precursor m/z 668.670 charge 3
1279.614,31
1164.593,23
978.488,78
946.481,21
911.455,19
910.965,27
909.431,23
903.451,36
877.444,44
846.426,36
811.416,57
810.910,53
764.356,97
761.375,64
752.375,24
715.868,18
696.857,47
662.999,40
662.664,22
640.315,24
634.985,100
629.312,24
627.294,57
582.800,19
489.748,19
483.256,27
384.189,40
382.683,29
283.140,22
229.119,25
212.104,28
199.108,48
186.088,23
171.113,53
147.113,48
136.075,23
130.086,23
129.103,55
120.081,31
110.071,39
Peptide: TPNAVELDSVTLHSYTEK
Conf.: 99%
Theoretical neutral mass: 2002.9848 Da
Backbone bonds with an ion: 13 of 17
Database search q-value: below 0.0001
Measured neutral mass: 2002.988 Da
Residues the ladder does not order: S9-V10, S14-E17
Ion assignments: imm H = 110.071, y1-H2O = 129.103, y1-NH3 = 130.086, imm Y = 136.075, y1 = 147.113, a2 = 171.113, int. NA = 186.088, b2 = 199.108, int. PN = 212.104, int. VE = 229.119, int. PNA = 283.140, y6²⁺ = 382.683, b4 = 384.189, b5 = 483.256, y8²⁺ = 489.748, y10²⁺ = 582.800, y5 = 627.294, y17³⁺ = 634.985, y11²⁺ = 640.315, precursor-H2O³⁺ = 662.664, precursor-NH3³⁺ = 662.999, y12²⁺ = 696.857, y13-H2O²⁺ = 752.375, y13²⁺ = 761.375, y6 = 764.356, y14²⁺ = 810.910, y14²⁺ isotope = 811.416, y15²⁺ = 846.426, y7 = 877.444, y16²⁺ = 903.451, b9-H2O = 909.431, y8 = 978.488, y10 = 1164.593, y11 = 1279.614

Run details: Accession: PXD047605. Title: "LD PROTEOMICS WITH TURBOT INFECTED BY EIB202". Species of origin: Scophthalmus maximus. The sample: material: liver lipid droplets; time: 48 hours post-injection; treatment: PBS injection (control). The sample was digested using trypsin. Instrument: Q Exactive HF (fragmentation by HCD).